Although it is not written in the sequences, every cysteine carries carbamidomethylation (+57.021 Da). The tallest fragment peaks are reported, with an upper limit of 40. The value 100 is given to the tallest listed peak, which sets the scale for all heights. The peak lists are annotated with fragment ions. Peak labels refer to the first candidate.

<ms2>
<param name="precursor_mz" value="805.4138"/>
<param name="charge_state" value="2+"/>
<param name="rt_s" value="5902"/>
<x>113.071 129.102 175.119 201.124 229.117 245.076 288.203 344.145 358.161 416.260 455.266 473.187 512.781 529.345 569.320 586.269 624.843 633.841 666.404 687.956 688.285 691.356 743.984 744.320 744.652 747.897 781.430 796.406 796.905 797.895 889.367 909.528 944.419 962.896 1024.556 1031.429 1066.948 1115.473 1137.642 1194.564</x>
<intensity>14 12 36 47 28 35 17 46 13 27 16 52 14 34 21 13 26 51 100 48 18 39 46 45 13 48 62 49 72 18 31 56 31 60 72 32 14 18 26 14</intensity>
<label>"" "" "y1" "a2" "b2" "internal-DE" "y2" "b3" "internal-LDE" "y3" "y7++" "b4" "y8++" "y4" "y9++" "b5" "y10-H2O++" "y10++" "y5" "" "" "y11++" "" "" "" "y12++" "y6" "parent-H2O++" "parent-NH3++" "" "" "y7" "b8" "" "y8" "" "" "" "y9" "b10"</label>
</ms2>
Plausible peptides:
1) DLDELDKDHLQLR (99%)
Chemical formula: C68H112N20O25; Theoretical neutral mass: 1608.8107 Da; Protein's organism: Homo sapiens

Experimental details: The sample originates from Homo sapiens. Sample details: material: peripheral blood mononuclear cell nuclear extract; treatment: none (nuclear proteome); extract: nuclear extract, FASP digest; method: label-free, SAX fractionation; fraction: SAX pH 5. The peptides come from proteins digested with trypsin. Ion dissociation was performed by HCD.